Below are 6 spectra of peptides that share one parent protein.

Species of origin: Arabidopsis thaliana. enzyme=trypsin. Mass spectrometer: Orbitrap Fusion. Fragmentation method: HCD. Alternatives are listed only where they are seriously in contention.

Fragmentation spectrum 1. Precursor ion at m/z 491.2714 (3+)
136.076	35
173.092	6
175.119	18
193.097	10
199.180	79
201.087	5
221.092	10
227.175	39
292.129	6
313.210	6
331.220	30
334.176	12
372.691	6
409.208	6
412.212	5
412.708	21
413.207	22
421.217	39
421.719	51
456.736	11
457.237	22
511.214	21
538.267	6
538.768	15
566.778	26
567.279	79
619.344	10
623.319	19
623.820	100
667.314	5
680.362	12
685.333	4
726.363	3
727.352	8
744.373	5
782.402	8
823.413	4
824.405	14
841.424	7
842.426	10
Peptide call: LLLGYAPPNSDRR 0.99
Peak annotations:
a2 199.180
y7++ 421.217
b2 227.175
imm Y 136.076
y2 331.220
y10++ 566.778
y7-NH3++ isotope 413.207
y7-NH3++ 412.708
internal PPNSD 511.214
y11++ 623.319
y1 175.119
y7-NH3 824.405
internal LGY 334.176
y8++ 456.736
internal GY 221.092
internal GY-CO 193.097
y6-NH3 727.352
y7 841.424
y6++ 372.691
y9++ 538.267
y2-H2O 313.210
internal GYA 292.129
internal PPNSDR 667.314
y7-H2O++ 412.212
y6 744.373
y7-H2O 823.413
y6-H2O 726.363

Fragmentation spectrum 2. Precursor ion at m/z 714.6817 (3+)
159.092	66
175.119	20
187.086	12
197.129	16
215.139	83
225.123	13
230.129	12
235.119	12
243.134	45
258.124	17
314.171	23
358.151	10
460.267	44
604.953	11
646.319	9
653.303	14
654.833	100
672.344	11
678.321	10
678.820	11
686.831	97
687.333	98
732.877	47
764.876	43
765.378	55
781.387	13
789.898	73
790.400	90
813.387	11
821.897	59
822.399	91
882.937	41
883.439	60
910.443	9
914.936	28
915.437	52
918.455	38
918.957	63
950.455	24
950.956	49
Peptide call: ELAWNGVPHYM[Oxidation]RPDVWR 0.99
Peak annotations:
y10-CH4SO++ 654.833
y10++ isotope 687.333
y10++ 686.831
y13++ isotope 822.399
y13-CH4SO++ isotope 790.400
a2 215.139
y13-CH4SO++ 789.898
imm W 159.092
y15-CH4SO++ isotope 918.957
y14-CH4SO++ isotope 883.439
y13++ 821.897
y12++ isotope 765.378
y14++ isotope 915.437
y15++ isotope 950.956
y12-CH4SO++ 732.877
b2 243.134
y3 460.267
y12++ 764.876
y14-CH4SO++ 882.937
y15-CH4SO++ 918.455
y14++ 914.936
y15++ 950.455
b3 314.171
y1 175.119
b6-H2O 653.303
b2-H2O 225.123
y10-NH3++ isotope 678.820
y5 672.344
y13-NH3++ 813.387
y10-NH3++ 678.321
internal WNG 358.151

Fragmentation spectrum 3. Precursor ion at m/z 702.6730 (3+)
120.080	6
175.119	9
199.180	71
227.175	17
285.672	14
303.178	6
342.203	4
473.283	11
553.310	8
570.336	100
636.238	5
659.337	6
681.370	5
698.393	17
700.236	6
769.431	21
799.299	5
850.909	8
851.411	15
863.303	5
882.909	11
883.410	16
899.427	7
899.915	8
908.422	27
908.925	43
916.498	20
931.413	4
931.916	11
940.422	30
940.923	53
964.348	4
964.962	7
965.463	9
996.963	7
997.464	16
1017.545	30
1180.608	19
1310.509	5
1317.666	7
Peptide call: LLDGM[Oxidation]QDHYTFAQPGIQR 0.99
Peak annotations:
y5 570.336
a2 199.180
y16++ isotope 940.923
y16-CH4SO++ isotope 908.925
y9 1017.545
y16++ 940.422
y16-CH4SO++ 908.422
y7 769.431
y8 916.498
y10 1180.608
y6 698.393
b2 227.175
y15++ isotope 883.410
y15-CH4SO++ isotope 851.411
y5++ 285.672
y4 473.283
y16-NH3++ 931.916
y15++ 882.909
y1 175.119
y17-CH4SO++ isotope 965.463
y5-NH3 553.310
y15-CH4SO++ 850.909
y17-CH4SO++ 964.962
y17++ 996.963
y11 1317.666
imm F 120.080
y2 303.178
y11++ 659.337
y6-NH3 681.370
y16-H2O++ 931.413
b3 342.203

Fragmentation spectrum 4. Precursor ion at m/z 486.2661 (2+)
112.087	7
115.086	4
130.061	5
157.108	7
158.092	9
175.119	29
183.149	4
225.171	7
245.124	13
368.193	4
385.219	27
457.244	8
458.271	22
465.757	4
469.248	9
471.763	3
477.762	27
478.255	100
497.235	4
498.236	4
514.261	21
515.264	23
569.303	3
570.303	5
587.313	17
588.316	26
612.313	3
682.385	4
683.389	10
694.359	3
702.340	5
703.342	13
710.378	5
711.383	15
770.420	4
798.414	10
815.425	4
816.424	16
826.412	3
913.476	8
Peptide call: RIDEPVSR 0.99
Peak annotations:
y1 175.119
b3 385.219
y4 458.271
b4 514.261
y5 587.313
y2-NH3 245.124
y1-NH3 158.092
y1-H2O 157.108
imm R-NH3 112.087
y6 702.340
b6 710.378
b3-NH3 368.193
b4-NH3 497.235
y7 815.425
a6 682.385
y5-H2O 569.303

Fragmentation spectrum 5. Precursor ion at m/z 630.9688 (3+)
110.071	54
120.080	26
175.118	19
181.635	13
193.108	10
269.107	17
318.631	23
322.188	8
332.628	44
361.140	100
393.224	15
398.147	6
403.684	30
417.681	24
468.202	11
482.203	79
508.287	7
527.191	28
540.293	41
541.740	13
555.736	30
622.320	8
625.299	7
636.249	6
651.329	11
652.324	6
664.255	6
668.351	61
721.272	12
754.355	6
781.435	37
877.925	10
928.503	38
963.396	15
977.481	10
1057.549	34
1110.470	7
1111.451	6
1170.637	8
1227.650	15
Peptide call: HMEEHGLEFLQFAFR 0.99
Peak annotations:
b6++ 361.140
b8++ 482.203
y5 668.351
imm H 110.071
b5++ 332.628
y4 540.293
y7 928.503
y6 781.435
y8 1057.549
b9++ 555.736
b4 527.191
imm F 120.080
b7++ 417.681
y1 175.118
b2 269.107
b8 963.396
y10 1227.650
y3 393.224
b6 721.272
y5-NH3 651.329
y9 1170.637
y2 322.188
b9 1110.470
precursor-NH3+++ 625.299
b3 398.147
b5 664.255

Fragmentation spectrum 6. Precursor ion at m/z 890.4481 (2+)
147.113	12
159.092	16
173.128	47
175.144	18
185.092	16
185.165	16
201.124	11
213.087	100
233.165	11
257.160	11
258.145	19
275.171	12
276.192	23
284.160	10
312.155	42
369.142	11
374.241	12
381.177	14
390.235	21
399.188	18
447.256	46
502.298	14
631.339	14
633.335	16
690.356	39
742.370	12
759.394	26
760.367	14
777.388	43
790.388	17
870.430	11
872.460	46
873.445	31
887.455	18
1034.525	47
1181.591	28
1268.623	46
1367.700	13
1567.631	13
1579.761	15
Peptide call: TVPDVSFFQQEQVQK 0.99
Peak annotations:
y8 1034.525
a2 173.128
y10 1268.623
internal VPD 312.155
y9 1181.591
y6 759.394
y2-NH3 258.145
y7 887.455
internal PDVS 399.188
y13++ 790.388
y13 1579.761
y5 631.339
y4 502.298
y11 1367.700
y1 147.113
y6-NH3 742.370
y2 275.171
y3 374.241
b2 201.124
y7-NH3 870.430
y2-H2O 257.160

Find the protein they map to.
(thale cress) hypothetical protein (At2g30710, A0A178VNP5).

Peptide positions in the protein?
ELAWNGVPHYMRPDVWR (138-154), LLLGYAPPNSDRR (155-167), TVPDVSFFQQEQVQK (211-225), LLDGMQDHYTFAQPGIQR (294-311), RIDEPVSR (322-329), HMEEHGLEFLQFAFR (330-344).

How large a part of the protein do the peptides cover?
86/440 residues (20%).